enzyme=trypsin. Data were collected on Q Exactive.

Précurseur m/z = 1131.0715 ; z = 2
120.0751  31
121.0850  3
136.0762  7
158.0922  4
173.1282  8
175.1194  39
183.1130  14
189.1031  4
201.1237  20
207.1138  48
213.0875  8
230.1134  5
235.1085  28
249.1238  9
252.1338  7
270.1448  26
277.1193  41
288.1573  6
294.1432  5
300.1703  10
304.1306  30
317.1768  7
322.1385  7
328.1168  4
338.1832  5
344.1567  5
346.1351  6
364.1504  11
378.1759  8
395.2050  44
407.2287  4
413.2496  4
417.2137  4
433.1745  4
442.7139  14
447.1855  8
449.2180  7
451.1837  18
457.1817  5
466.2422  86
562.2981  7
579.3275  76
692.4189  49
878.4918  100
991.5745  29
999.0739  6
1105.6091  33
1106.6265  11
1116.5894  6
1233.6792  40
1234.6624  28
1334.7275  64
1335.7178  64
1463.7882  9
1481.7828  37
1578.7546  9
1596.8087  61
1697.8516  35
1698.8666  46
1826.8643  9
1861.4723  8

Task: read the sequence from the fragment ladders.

At charge 2+, a precursor m/z of 1131.0715 gives a neutral mass of 2260.128 Da.

Starting from water plus a proton (19.018), the y series reads from the C-terminus:
y1 175.1194: +156.1016 = R
y2 338.1832: +163.0638 = Y
y3 395.2050: +57.0218 = G
y4 466.2422: +71.0372 = A
y5 579.3275: +113.0853 = L/I
y6 692.4189: +113.0914 = L/I
y7 878.4918: +186.0729 = W
y8 991.5745: +113.0827 = L/I
y9 1105.6091: +114.0346 = N
y10 1233.6792: +128.0701 = Q
y11 1334.7275: +101.0483 = T
y12 1481.7828: +147.0553 = F
y13 1596.8087: +115.0259 = D
y14 1697.8516: +101.0429 = T
Final y -> MH+: 563.28 = a gap of unknown composition

Here is the b series, read from the N-terminus and starting from a proton (1.007):
b2 201.1237: +200.1164 = perhaps L/I + S, or T + V (order unknown)
b3 288.1573: +87.0336 = S

Joining the ladders at b 288.1573 and y 1697.8516: 276.13 = perhaps L/I + Y (order unknown)

Putting the steps together: [200.1164 Da]S[276.13 Da]TDFTQNLWLLAGYR. This is not a full sequence. L stands for leucine or isoleucine, which have the same mass.

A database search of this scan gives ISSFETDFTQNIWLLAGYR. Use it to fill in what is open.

200.1164 = IS (calculated 200.116)
276.13 = FE (calculated 276.111)
Total: 2260.116 Da calculated, 2260.128 Da from the precursor.

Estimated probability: 99%
Interpreted peaks: {"imm. Y": 136.0762, "y1-NH3": 158.0922, "a2": 173.1282, "y1": 175.1194, "b2-H2O": 183.1130, "b2": 201.1237, "internal-SF-CO": 207.1138, "internal-TQ": 230.1134, "internal-SF": 235.1085, "internal-FT": 249.1238, "b3-H2O": 270.1448, "internal-FE": 277.1193, "b3": 288.1573, "internal-IW": 300.1703, "internal-SSF-H2O": 304.1306, "internal-SSF": 322.1385, "y2": 338.1832, "internal-TQN": 344.1567, "internal-SFE": 364.1504, "y3-NH3": 378.1759, "y3": 395.2050, "b4-H2O": 417.2137, "y4-NH3": 449.2180, "internal-SSFE": 451.1837, "y4": 466.2422, "y5-NH3": 562.2981, "y5": 579.3275, "y6": 692.4189, "y7": 878.4918, "y8": 991.5745, "y9": 1105.6091, "y10": 1233.6792, "y11": 1334.7275, "y12-H2O": 1463.7882, "y12": 1481.7828, "y13": 1596.8087, "y14": 1697.8516, "y14 isotope": 1698.8666}